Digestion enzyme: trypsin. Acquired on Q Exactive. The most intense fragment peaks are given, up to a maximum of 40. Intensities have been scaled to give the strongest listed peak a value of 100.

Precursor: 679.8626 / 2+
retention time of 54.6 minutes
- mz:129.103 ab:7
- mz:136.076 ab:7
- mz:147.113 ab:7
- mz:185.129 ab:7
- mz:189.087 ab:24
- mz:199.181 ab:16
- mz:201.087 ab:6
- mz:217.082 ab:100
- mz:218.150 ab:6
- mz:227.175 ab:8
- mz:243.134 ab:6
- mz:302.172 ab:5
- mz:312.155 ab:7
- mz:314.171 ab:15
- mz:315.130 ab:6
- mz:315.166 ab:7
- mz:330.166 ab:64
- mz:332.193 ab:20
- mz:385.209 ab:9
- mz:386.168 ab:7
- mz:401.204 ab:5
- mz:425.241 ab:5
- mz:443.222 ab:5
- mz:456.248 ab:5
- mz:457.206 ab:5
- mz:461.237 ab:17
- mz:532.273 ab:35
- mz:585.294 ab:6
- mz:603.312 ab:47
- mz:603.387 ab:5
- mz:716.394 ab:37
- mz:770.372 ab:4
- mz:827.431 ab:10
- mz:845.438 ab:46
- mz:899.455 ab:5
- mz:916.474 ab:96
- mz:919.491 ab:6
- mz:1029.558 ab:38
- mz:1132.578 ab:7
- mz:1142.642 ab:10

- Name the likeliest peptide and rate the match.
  {"SELLAELAAENAK": "99%"}

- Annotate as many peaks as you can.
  {"129.103": "y1-H2O", "147.113": "y1", "185.129": "int. LA", "189.087": "a2", "199.181": "int. LL-CO", "201.087": "int. AE", "217.082": "b2", "218.150": "y2", "227.175": "int. LL", "243.134": "int. EL", "302.172": "a3", "312.155": "b3-H2O", "314.171": "int. LAE", "315.130": "int. AEN", "315.166": "y3-NH3", "330.166": "b3", "332.193": "y3", "385.209": "int. AELA", "386.168": "int. AAEN", "425.241": "b4-H2O", "443.222": "y4-H2O", "461.237": "y4", "532.273": "y5", "585.294": "y6-H2O", "603.312": "y6", "716.394": "y7", "827.431": "y8-H2O", "845.438": "y8", "899.455": "y9-NH3", "916.474": "y9", "1029.558": "y10", "1142.642": "y11"}